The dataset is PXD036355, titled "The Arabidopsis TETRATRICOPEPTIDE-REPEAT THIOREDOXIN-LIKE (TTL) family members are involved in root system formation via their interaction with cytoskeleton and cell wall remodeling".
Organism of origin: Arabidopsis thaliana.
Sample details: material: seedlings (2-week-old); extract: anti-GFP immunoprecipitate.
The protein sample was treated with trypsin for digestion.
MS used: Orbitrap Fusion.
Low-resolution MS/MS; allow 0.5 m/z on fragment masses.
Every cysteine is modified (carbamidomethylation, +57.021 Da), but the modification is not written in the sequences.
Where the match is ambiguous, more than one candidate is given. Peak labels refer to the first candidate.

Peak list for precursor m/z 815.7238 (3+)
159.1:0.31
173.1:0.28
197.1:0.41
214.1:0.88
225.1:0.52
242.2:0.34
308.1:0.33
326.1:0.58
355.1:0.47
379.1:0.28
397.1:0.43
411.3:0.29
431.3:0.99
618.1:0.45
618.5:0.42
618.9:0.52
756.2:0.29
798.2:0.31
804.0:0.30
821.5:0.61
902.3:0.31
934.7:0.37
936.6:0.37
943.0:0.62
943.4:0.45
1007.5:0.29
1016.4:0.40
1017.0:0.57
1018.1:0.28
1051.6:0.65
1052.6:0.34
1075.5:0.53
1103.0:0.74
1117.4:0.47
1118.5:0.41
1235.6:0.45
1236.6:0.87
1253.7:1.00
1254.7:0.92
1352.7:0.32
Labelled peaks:
- y4, 431.3
- y8, 821.5
- y8++, 411.3
- y9 +D, 936.6
- y10 +D, 1051.6
- y11 +W(ox), 1253.7
- y12 +V, 1352.7
- y14++ +GT, 756.2
- y18++, 943.0
- y19++ +F, 1017.0
- b2 +QL, 242.2
- y19-H2O++, 1007.5
- b2-NH3, 225.1
- b3-NH3, 326.1
- b15-H2O++, 804.0
- a2, 214.1
- b6 or y11-H2O++, 618.5
- y10 iso1, 1052.6
- y11 iso1, 1254.7
Best hit: QLTAFGSDDGTVW(ox)DDGAYVGVKK
Conf.: likely, 75%
Neutral mass: 2444.150 Da